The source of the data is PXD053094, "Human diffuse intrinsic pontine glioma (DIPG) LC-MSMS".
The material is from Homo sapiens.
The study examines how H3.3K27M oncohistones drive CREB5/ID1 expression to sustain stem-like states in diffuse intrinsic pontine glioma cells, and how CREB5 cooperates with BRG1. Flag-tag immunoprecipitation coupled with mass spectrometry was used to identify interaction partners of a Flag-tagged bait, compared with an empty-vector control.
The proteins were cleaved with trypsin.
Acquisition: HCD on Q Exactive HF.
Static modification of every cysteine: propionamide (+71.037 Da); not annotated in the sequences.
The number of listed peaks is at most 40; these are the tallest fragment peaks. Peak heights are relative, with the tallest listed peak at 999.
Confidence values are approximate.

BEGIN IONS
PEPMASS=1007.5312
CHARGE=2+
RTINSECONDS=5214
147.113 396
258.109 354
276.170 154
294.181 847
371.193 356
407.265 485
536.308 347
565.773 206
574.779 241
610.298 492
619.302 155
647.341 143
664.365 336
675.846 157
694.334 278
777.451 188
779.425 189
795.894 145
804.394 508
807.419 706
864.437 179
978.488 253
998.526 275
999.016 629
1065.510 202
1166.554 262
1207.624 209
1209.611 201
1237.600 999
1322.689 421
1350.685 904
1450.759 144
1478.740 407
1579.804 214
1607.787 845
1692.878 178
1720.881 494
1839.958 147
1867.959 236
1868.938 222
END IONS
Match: KM[Oxidation]AVTFIGNSTAIQELFK - 85%
Modifications: oxidation on M2 | Matched intensity: 81% | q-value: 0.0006 | From protein: Tubulin beta chain (TUBB, P07437) | Protein's organism: Homo sapiens | Observed mass: 2013.048 Da | Specificity: one end was not made by the enzyme | Order not shown by the fragments: K1-I7, G8-N9, S10-A12
Ion assignments: 147.113 y(1) | 258.109 int. QE | 276.170 y(2)-H2O | 294.181 y(2) | 371.193 int. IQE | 407.265 y(3) | 536.308 y(4) | 574.779 b(11)-H2O²⁺ | 610.298 b(12)-H2O²⁺ | 619.302 b(12)²⁺ | 647.341 y(5)-NH3 | 664.365 y(5) | 675.846 b(13)²⁺ | 777.451 y(6) | 795.894 b(15)-NH3²⁺ | 804.394 b(15)²⁺ | 978.488 b(9) | 998.526 parent-H2O²⁺ | 999.016 parent-NH3²⁺ | 1207.624 y(11) | 1237.600 b(12) | 1350.685 b(13) | 1450.759 y(13)-NH3 | 1478.740 b(14) | 1579.804 a(15) | 1607.787 b(15) | 1692.878 a(16) | 1720.881 b(16) | 1839.958 a(17) | 1867.959 b(17) | 1868.938 y(17)-NH3